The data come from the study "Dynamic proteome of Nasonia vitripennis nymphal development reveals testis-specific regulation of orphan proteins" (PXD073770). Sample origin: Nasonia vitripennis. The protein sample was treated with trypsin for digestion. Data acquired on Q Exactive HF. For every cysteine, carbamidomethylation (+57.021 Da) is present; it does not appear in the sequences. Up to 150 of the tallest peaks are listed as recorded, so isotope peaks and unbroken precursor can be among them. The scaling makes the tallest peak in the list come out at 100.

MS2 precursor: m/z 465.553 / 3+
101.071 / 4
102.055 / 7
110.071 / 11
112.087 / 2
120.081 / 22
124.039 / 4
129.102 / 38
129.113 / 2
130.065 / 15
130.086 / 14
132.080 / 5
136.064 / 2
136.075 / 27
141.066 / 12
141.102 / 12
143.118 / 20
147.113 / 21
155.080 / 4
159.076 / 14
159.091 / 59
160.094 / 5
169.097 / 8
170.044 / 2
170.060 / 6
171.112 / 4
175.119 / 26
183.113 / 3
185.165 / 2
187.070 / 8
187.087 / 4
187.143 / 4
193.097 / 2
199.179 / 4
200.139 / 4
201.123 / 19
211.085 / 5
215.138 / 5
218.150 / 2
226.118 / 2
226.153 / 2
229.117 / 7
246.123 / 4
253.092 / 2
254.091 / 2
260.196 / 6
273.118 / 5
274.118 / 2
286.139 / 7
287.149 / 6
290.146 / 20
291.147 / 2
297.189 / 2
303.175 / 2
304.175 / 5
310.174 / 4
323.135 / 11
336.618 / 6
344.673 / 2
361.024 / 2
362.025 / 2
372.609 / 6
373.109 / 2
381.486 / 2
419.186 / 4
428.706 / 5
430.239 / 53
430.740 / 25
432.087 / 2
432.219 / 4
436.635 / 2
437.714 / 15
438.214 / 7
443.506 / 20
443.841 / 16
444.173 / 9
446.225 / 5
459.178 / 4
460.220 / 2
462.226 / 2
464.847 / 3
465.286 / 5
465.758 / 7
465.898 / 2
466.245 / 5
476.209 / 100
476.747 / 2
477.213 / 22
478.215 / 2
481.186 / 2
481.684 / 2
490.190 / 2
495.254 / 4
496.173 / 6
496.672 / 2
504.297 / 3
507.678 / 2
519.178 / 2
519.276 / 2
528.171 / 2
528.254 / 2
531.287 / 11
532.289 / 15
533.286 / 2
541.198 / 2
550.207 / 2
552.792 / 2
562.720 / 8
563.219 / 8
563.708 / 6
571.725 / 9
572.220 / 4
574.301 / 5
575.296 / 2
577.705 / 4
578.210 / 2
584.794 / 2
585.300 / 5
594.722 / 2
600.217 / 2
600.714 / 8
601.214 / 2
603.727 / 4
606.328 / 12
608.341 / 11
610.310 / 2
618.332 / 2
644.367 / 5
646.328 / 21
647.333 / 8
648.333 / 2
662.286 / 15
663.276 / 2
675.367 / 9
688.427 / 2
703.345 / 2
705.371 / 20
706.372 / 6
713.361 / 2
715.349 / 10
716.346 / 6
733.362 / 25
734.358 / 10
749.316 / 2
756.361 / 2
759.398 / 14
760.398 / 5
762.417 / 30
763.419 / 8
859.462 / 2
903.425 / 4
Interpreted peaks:
102.055  immonium E
112.087  immonium R-NH3
120.081  immonium F
129.113  immonium R
159.091  immonium W
160.094  immonium W isotope
175.119  y1
273.118  y2-NH3
287.149  b2-NH3
290.146  y2
291.147  y2 isotope
304.175  b2
323.135  y5-NH3++
419.186  y3
459.178  y4-NH3
460.220  b7++
476.209  y4
477.213  y4 isotope
478.215  y4 2nd isotope
532.289  b4
618.332  a5
646.328  b5
647.333  b5 isotope
648.333  b5 2nd isotope
662.286  y5
715.349  b6-H2O
716.346  b6-H2O isotope
733.362  b6
749.316  y6
Rank 1: FRVENSWGEDR
Probability: 0.99
PTMs: none | Elemental formula: C60H87N19O20 | Bonds covered: 8 of 10 | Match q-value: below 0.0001 | Taxon: Nasonia vitripennis | Observed mass: 1393.637 Da | Order taken from the database: F1-R2, V3-E4
Likely also present: APGVSQMLK/2 at m/z 465.76, with y1 147.113, b2 169.097, b3 226.118, y2 260.196, y5 606.328, y7 762.417, y8 859.462